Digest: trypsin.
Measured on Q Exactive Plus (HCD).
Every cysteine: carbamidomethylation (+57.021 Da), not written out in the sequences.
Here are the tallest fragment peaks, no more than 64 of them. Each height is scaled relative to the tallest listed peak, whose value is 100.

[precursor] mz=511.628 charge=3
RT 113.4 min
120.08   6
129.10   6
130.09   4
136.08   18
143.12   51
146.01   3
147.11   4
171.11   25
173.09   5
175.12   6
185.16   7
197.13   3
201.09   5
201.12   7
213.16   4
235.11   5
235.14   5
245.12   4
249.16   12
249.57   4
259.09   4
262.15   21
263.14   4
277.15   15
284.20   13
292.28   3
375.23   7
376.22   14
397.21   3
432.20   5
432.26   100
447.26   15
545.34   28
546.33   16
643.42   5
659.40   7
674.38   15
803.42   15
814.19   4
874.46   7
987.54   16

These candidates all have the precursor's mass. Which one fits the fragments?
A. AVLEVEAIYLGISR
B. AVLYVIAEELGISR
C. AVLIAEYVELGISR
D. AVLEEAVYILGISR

AVLYVIAEELGISR, candidate B. Match counts for b and y ions: 7 for A, 14 for B, 8 for C and 7 for D.

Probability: 0.99
Annotation: [(136.08, "imm. Y"), (143.12, "a2"), (171.11, "b2"), (173.09, "AE-28 internal"), (175.12, "y1"), (185.16, "VL-28 internal"), (201.09, "AE internal"), (201.12, "IS internal"), (213.16, "VL internal"), (235.14, "YV-28 internal"), (245.12, "y2-17"), (249.16, "LY-28 internal"), (259.09, "EE internal"), (262.15, "y2"), (263.14, "YV internal"), (277.15, "LY internal"), (284.20, "b3"), (375.23, "y3"), (376.22, "VLY internal"), (432.26, "y4"), (447.26, "b4"), (545.34, "y5"), (546.33, "b5"), (659.40, "b6"), (674.38, "y6"), (803.42, "y7"), (874.46, "y8"), (987.54, "y9")]